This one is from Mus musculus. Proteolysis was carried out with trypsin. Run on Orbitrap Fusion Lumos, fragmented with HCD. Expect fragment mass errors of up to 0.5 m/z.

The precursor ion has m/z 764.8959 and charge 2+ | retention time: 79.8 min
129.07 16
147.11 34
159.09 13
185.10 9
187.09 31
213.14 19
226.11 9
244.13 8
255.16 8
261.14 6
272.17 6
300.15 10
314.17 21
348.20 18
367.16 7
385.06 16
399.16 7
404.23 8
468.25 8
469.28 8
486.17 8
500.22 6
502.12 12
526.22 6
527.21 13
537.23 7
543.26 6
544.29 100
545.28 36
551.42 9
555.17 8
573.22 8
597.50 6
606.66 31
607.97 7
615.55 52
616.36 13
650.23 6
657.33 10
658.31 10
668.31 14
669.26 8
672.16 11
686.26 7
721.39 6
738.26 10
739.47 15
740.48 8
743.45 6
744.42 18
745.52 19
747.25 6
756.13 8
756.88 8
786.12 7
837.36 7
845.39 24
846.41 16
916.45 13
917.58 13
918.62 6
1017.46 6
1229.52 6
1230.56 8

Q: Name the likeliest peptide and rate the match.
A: DALPDTATSIPVSNK
Assignment confidence: 99%
Close rivals: -

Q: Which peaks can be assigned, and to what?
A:
y1 +K 147.11
y2 +N 261.14
y3 +S 348.20
y5 +PV 544.29
y6 +I 657.33
y7 +S 744.42
y8 +T 845.39
y9 +A 916.45
y10 +T 1017.46
y12 +PD 1229.52
y12 2+ 615.55
y13 2+ +L 672.16
b2 +DA 187.09
b3 +L 300.15
y1-H2O 129.07
y2-NH3 244.13
y5-H2O 526.22
y5-NH3 527.21
a2 159.09
a3 272.17
precursor-H2O 2+ 756.13
y5 isotope 545.28
y8 isotope 846.41